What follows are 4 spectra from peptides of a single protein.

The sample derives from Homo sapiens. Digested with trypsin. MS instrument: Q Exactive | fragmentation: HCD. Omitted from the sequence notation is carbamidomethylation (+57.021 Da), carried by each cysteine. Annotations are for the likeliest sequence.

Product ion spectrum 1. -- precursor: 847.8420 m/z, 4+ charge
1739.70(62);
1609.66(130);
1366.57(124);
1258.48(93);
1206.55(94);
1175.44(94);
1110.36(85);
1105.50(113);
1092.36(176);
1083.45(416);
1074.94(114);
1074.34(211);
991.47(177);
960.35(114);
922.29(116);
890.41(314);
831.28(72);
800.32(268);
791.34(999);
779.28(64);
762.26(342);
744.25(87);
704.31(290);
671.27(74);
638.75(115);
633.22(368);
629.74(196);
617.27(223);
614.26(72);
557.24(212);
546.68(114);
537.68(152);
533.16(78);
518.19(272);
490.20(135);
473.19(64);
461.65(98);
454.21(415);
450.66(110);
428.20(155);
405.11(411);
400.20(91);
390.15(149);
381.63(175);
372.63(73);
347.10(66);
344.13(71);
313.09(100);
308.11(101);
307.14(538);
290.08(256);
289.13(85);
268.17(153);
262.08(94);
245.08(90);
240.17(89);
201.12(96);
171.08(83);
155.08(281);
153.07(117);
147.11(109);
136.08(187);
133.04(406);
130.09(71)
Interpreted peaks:
130.09 y1-NH3
133.04 a1
136.08 imm(Y)
147.11 y1
155.08 internal PG
201.12 internal TV
245.08 internal ED
262.08 a2
268.17 internal IPG
289.13 y2-H2O
290.08 b2
307.14 y2
308.11 internal FC
347.10 internal CEG
405.11 b3
428.20 internal PGIC
454.21 y3
473.19 internal EDID
490.20 a4
518.19 b4
557.24 internal PGICE
614.26 internal PGICEG
617.27 y4
633.22 b5
704.31 y5
744.25 b6-H2O
762.26 b6
791.34 y6
890.41 y7
922.29 b7
1074.94 y19-NH3(2+)
1083.45 y19(2+)
1092.36 b9-H2O
1105.50 y9
1206.55 y10
1366.57 y11
1609.66 y14
Candidates, best first: {"CEDIDECSTIPGICEGGECTNTVSSYFCK": 0.99}

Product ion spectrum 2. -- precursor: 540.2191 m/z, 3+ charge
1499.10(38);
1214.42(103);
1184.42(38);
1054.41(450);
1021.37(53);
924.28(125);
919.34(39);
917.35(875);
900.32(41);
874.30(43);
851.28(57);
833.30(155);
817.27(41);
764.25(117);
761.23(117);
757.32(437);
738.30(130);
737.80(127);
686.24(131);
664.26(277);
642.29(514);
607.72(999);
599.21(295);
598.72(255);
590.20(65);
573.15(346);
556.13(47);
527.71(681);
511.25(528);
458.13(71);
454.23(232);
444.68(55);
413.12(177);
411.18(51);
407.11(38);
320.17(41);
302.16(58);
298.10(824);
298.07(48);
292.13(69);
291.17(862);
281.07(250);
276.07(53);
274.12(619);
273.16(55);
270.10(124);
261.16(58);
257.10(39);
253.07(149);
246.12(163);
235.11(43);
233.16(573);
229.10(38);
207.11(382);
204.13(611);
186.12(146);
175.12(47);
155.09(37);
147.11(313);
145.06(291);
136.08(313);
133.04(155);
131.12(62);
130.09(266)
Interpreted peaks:
130.09 y1-NH3
133.04 imm(C(cam))
136.08 imm(Y)
145.06 b2
147.11 y1
186.12 y2-H2O
204.13 y2
207.11 internal SF-CO
233.16 internal FI-CO
235.11 internal SF
261.16 internal FI
270.10 internal CH-CO
273.16 y3-H2O
274.12 b3-H2O
276.07 internal CD
291.17 y3
292.13 b3
298.10 internal CH
407.11 internal CDM
413.12 internal HCD
454.23 y4
458.13 internal CHC
511.25 y5
527.71 y9(2+)
573.15 internal CHCD
598.72 y10-H2O(2+)
599.21 y10-NH3(2+)
607.72 y10(2+)
642.29 y6
664.26 y11(2+)
737.80 y12(2+)
738.30 y12(2+) isotope
757.32 y7
900.32 y8-NH3
917.35 y8
1054.41 y9
Candidates, best first: {"GSFICHCDMGYSGK": 0.99}

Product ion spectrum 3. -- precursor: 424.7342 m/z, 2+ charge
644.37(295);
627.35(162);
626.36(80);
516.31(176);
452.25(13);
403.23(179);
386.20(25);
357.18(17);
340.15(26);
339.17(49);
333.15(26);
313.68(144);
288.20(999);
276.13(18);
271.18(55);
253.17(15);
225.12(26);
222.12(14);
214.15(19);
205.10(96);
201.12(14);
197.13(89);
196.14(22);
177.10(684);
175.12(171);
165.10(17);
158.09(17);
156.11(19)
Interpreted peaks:
158.09 y1-NH3
175.12 y1
177.10 a2
205.10 b2
271.18 y2-NH3
276.13 internal FQ
288.20 y2
313.68 y5-H2O(2+)
333.15 b3
357.18 internal QLD
386.20 y3-NH3
403.23 y3
516.31 y4
626.36 y5-H2O
627.35 y5-NH3
644.37 y5
Candidates, best first: {"GFQLDLR": 0.99}

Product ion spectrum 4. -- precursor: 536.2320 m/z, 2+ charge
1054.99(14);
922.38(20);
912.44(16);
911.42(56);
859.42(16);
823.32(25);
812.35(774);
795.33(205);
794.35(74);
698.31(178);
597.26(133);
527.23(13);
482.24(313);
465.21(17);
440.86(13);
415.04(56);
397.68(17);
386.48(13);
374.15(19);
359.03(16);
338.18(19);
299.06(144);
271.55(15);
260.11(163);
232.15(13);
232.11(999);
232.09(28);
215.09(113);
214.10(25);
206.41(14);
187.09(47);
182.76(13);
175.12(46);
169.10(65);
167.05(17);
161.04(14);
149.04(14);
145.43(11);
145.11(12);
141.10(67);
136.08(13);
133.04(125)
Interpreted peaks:
133.04 a1
136.08 imm(Y)
175.12 y1
232.11 a2
260.11 b2
338.18 y2
374.15 b3
397.68 y7-H2O(2+)
465.21 y4-NH3
482.24 y4
527.23 precursor-H2O(2+)
597.26 y5
698.31 y6
794.35 y7-H2O
795.33 y7-NH3
812.35 y7
911.42 y8
Candidates, best first: {"CVNTDGSYR": 0.99}

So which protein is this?
Fibrillin-1 (FBN1, P35555).